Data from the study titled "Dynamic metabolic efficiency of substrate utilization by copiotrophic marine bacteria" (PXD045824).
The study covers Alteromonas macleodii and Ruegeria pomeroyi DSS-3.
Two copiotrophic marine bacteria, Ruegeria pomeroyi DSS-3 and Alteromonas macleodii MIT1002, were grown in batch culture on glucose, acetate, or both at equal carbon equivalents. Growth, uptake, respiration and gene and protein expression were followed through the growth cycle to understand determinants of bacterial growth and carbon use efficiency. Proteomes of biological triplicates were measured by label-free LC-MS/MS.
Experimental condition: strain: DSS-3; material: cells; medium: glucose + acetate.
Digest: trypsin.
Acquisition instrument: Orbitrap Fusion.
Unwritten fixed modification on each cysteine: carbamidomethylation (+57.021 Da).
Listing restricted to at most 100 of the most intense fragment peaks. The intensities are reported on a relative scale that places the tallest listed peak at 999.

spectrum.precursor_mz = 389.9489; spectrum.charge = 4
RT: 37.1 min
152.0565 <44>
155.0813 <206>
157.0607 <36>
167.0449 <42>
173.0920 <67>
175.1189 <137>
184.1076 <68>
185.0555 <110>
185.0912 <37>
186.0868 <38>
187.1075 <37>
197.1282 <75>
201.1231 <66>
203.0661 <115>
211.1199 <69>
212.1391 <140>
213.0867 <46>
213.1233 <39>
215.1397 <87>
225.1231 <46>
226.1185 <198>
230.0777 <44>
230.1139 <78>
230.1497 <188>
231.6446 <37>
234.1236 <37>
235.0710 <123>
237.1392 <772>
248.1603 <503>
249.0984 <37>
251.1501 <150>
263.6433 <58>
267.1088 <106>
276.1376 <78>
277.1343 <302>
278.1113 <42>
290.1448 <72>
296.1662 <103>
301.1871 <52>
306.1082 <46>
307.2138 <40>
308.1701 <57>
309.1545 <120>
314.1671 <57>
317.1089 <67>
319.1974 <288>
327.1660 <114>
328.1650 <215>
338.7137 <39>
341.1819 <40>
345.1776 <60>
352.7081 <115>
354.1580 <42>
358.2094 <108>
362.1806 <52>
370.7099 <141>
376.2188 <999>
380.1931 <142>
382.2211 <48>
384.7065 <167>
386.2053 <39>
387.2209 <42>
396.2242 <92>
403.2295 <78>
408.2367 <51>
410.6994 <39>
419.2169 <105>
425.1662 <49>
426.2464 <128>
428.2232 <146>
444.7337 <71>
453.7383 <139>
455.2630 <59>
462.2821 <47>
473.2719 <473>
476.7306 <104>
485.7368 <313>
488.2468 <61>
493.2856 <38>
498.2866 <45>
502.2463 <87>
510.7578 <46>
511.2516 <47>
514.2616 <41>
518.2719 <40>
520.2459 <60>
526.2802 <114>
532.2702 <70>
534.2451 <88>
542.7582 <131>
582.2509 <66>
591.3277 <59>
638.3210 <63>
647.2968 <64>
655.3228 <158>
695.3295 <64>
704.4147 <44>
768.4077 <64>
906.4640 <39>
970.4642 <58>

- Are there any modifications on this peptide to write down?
  Yes, as follows: oxidation on M1.

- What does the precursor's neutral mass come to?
  1555.766 Da, calculated as (m/z − 1.00728) × 4.

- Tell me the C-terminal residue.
  That is lysine (K).

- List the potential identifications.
  M[Oxidation]KLHELSDNPGATK (confidence 99%)

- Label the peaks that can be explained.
  248.16 is y2 +TK; 319.20 is y3 +A; 376.22 is y4 +G; 473.27 is y5 +P; 237.14 is y5 2+; 276.14 is b2 +M[Oxidation]K; 526.28 is b4 +LH; 263.64 is b4 2+; 655.32 is b5 +E; 328.17 is b5 2+; 768.41 is b6 +L; 384.71 is b6 2+; 428.22 is b7 2+ +S; 970.46 is b8 +D; 485.74 is b8 2+; 542.76 is b9 2+ +N; 230.15 is y2-H2O; 301.19 is y3-H2O; 358.21 is y4-H2O; 455.26 is y5-H2O; 212.14 is b2-CH4SO; 462.28 is b4-CH4SO; 591.33 is b5-CH4SO; 419.22 is b7-H2O 2+; 906.46 is b8-CH4SO; 476.73 is b8-H2O 2+; 534.25 is b9-NH3 2+; 498.29 is a4; 155.08 is internal-PG; 173.09 is internal-AT; 185.06 is internal-SD-H2O; 201.12 is internal-LS; 203.07 is internal-SD; 226.12 is internal-PGA; 230.08 is internal-DN; 230.11 is internal-GAT; 249.10 is internal-HE-H2O; 251.15 is internal-LH; 267.11 is internal-HE; 317.11 is internal-SDN; 327.17 is internal-PGAT; 362.18 is internal-LHE-H2O; 380.19 is internal-LHE
Probable co-eluting peptide: ARPTPDEIDR, 3+, precursor 390.53. Ions: 175.12 is y1; 290.14 is y2; 403.23 is y3; 426.25 is b4; 532.27 is y4; 638.32 is b6; 647.30 is y5